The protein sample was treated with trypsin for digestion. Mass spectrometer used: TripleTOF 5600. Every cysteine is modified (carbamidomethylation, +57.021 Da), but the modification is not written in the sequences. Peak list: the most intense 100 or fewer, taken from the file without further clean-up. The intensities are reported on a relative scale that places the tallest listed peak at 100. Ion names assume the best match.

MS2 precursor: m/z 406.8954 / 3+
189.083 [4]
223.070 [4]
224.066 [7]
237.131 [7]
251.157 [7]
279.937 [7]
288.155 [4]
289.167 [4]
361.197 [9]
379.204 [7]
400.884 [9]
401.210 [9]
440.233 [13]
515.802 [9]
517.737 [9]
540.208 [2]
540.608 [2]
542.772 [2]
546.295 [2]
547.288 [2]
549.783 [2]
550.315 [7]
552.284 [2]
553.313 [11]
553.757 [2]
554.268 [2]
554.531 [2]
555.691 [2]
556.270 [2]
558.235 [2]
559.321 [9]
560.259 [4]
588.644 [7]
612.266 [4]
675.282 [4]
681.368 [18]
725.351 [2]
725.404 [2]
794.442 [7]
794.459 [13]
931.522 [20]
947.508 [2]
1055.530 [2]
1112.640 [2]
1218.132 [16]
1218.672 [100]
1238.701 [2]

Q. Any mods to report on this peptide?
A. None.

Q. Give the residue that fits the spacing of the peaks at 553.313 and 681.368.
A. The observed gap, 128.055, agrees with the residue mass of glutamine (Q), 128.059.

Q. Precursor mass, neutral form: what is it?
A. That works out to 1217.664 Da: (m/z − 1.00728) × 3.

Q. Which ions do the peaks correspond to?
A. y_3 = 440.23; y_4 = 553.31; y_5 = 681.37; y_6 = 794.46; y_7 = 931.52; y_8²⁺ = 515.80; y_9²⁺ = 559.32; b_2 = 189.08; b_3 = 288.16; y_9-H2O²⁺ = 550.32; p-H2O³⁺ = 400.88; p-NH3³⁺ = 401.21; p = 1218.67; internal HIQ = 379.20

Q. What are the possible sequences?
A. TSVHIQLHQR
Confidence: 99%

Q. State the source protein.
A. Mucin 5B, oligomeric mucus/gel-forming (MUC5B, A0A8W4FBP7), residues 960 to 969 (shared; other genes: 5).

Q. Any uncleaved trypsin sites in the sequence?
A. No, none.